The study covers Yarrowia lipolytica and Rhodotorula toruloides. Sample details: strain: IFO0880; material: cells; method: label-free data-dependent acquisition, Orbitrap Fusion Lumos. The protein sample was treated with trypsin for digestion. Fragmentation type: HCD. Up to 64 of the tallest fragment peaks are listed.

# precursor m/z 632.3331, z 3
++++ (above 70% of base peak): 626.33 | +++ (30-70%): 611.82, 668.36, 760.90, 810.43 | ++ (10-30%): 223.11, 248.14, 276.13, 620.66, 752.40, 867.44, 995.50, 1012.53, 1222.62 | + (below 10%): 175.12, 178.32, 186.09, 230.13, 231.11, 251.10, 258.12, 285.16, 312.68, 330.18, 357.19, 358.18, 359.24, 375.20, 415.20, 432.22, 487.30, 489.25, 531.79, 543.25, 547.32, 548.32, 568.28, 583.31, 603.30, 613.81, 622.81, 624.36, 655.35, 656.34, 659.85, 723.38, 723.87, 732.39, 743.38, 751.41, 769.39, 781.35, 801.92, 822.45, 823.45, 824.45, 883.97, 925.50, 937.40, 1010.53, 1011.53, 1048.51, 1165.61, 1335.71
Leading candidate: QFVGQLGGLQNEHQALR
Probability correct: 99%
Other contenders: none found
PTMs: none
Monoisotopic mass: 1893.9809 Da
Matched intensity: 75%
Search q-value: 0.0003
Precursor neutral mass: 1893.977 Da
Order not fixed by the main ion series: G8-L9, N11-E12, A15-L16
Matched peaks: 175.12: y1 +R; 359.24: y3 +AL; 487.30: y4 +Q; 624.36: y5 +H; 312.68: y5²⁺; 867.44: y7 +NE; 995.50: y8 +Q; 1165.61: y10 +GL; 583.31: y10²⁺; 1222.62: y11 +G; 611.82: y11²⁺; 1335.71: y12 +L; 668.36: y12²⁺; 732.39: y13²⁺ +Q; 760.90: y14²⁺ +G; 810.43: y15²⁺ +V; 883.97: y16²⁺ +F; 276.13: b2 +QF; 375.20: b3 +V; 432.22: b4 +G; 489.25: y8-H2O²⁺; 603.30: y11-NH3²⁺; 659.85: y12-NH3²⁺; 723.38: y13-H2O²⁺; 723.87: y13-NH3²⁺; 801.92: y15-NH3²⁺; 258.12: b2-H2O; 357.19: b3-H2O; 358.18: b3-NH3; 415.20: b4-NH3; 543.25: b5-NH3; 655.35: b6-H2O; 656.34: b6-NH3; 769.39: b8-H2O; 1010.53: b10-H2O; 1011.53: b10-NH3; 248.14: a2; 626.33: parent-H2O³⁺; 186.09: internal-GQ; 285.16: internal-VGQ